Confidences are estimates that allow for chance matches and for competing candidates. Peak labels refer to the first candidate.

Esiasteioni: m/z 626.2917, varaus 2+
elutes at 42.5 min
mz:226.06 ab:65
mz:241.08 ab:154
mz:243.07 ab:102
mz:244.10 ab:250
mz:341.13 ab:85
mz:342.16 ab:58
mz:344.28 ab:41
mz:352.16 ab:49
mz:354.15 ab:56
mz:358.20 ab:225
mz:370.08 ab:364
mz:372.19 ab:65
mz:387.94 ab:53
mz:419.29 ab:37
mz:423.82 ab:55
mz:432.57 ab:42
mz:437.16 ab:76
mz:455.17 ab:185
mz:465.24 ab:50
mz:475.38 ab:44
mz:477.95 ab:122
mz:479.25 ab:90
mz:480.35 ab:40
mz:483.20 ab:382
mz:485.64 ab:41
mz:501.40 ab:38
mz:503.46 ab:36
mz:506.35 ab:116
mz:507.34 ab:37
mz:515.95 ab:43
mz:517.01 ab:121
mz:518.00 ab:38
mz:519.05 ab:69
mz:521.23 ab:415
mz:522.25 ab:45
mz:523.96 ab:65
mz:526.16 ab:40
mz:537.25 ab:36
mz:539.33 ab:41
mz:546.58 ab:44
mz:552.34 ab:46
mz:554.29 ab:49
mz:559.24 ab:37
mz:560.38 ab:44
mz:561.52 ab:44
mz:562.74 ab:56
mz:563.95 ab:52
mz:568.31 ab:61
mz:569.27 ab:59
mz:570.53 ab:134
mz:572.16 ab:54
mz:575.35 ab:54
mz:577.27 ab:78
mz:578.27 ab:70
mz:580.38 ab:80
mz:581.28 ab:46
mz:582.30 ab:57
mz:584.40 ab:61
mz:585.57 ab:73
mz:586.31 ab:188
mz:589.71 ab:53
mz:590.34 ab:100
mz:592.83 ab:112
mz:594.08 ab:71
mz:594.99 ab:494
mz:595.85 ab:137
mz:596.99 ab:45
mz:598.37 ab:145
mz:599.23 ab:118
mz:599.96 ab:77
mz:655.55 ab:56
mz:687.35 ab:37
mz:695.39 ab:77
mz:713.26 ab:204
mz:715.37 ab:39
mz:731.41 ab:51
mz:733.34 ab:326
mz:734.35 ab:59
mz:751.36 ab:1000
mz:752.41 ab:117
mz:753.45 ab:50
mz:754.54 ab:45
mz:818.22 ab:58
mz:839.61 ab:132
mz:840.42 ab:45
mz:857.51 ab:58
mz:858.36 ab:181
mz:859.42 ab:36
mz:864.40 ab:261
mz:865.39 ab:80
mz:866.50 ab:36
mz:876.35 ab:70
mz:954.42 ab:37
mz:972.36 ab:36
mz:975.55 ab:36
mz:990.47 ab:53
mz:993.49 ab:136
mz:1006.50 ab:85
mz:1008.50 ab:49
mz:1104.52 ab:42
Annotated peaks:
* 241.08 = b2-H2O
* 244.10 = y2
* 341.13 = y3-NH3
* 358.20 = y3
* 370.08 = b3-H2O
* 483.20 = b4-H2O
* 521.23 = y4
* 522.25 = y4 isotope
* 713.26 = b6-H2O
* 731.41 = b6
* 733.34 = y6-H2O
* 751.36 = y6
* 752.41 = y6 isotope
* 864.40 = y7
* 865.39 = y7 isotope
* 876.35 = b7-H2O
* 975.55 = y8-H2O
* 990.47 = b8-H2O
* 993.49 = y8
* 1008.50 = b8
* 1104.52 = y9-H2O
Candidate sequences:
#1 EEELETYNPK	confident, 99%
Formula: C54H82N12O22 | Mass error: +1.7 ppm | Backbone bonds with an ion: 6 of 9 | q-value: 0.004 | Measured neutral mass: 1250.569 Da | Residues whose order the peaks leave open: E5-T6, P9-K10

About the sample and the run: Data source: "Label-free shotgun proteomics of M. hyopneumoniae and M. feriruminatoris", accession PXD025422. The study's record names Mesomycoplasma hyopneumoniae 232 and Mycoplasma feriruminatoris. Recorded for this sample: strain: 232; material: cells; medium: Hayflick medium without glucose with 0.5% sodium pyruvate; time: 48 h growth. Enzymatic digestion was performed using trypsin. MS/MS on LTQ Orbitrap Velos, fragmentation by CID. Fragment tolerance: 0.5 m/z.